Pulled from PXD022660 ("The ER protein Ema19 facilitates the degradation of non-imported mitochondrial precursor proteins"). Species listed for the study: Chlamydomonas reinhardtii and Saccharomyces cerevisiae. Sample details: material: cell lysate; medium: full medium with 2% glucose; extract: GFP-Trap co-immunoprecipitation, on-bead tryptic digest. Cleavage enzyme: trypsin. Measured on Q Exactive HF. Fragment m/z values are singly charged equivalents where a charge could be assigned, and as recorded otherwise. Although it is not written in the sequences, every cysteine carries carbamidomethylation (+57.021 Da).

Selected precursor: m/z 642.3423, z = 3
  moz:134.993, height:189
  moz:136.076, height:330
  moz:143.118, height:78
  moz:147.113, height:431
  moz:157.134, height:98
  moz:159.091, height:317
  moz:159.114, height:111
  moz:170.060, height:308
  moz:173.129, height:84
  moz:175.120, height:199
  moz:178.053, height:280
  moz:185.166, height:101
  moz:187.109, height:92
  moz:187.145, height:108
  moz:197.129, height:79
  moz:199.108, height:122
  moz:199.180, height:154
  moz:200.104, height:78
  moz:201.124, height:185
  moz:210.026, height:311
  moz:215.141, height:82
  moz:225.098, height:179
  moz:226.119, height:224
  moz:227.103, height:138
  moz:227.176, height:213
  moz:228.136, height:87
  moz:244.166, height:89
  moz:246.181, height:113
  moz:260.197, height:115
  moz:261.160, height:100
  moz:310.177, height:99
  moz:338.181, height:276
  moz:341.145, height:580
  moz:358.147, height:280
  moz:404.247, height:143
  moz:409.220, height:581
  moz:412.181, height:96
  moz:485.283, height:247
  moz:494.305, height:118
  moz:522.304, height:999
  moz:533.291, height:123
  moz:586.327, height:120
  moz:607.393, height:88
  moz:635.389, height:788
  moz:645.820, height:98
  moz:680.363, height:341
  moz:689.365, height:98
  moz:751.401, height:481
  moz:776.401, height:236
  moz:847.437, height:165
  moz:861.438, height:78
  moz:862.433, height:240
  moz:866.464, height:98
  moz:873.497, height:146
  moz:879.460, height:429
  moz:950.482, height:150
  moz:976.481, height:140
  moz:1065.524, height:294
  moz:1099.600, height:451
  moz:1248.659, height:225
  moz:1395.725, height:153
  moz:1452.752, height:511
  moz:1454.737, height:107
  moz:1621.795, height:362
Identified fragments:
  147.11 y1+
  246.18 y2+
  404.25 y4+
  533.29 y5+
  680.36 y6+
  751.40 y7+
  879.46 y8+
  950.48 y9+
  1065.52 y10+
  645.82 y12++
  225.10 b2+
  338.18 b3+
  409.22 b4+
  522.30 b5+
  635.39 b6+
  861.44 y8-H2O+
  862.43 y8-NH3+
  494.31 a5+
  607.39 a6+
  173.13 int TV-CO
  199.18 int II-CO
  200.10 int AQ
  201.12 int TV
  226.12 int PQ
  227.18 int II
  341.15 int PQD
  412.18 int PQDA
Candidate: SHLAIIPQDAQAFEGTVK
Match confidence: 0.99
Not ruled out: none
Mods: none
Share of listed intensity explained: 53%
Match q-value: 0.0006
Source protein: Bile pigment transporter 1 (BPT1, P14772)
Residues: 1377-1394
Species: Saccharomyces cerevisiae